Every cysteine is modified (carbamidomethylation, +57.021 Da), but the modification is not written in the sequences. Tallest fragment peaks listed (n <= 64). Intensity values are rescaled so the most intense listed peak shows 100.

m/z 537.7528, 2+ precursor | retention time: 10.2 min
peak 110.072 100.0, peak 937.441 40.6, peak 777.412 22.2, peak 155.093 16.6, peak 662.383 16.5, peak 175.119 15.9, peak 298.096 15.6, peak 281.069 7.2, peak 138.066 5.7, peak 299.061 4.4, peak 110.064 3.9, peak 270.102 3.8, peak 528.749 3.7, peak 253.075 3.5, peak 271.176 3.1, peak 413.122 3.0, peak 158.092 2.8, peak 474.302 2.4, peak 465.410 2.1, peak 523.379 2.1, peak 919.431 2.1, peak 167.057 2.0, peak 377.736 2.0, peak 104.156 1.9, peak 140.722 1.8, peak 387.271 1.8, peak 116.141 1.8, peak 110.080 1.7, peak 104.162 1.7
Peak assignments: imm(H) (110.072), y(1)-NH3 (158.092), y(1) (175.119), a(2) (270.102), y(2)-NH3 (271.176), b(2) (298.096), y(3) (387.271), b(3) (413.122), y(4) (474.302), prec-H2O²⁺ (528.749), y(6) (662.383), y(7) (777.412), y(8)-H2O (919.431), y(8) (937.441)
Interpretation: HCDSTSVIR 0.99
Precursor error: -1.3 ppm | Intensity explained: 80% | Bonds covered: 6 of 8 | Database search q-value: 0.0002 | Measured neutral mass: 1073.491 Da

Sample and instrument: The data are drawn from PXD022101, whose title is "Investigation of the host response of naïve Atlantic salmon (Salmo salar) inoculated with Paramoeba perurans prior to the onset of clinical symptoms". In terms of species, the sample is from Salmo salar. Sample conditions: material: blood serum. The peptides result from digestion with trypsin. These are HCD spectra acquired on Q Exactive.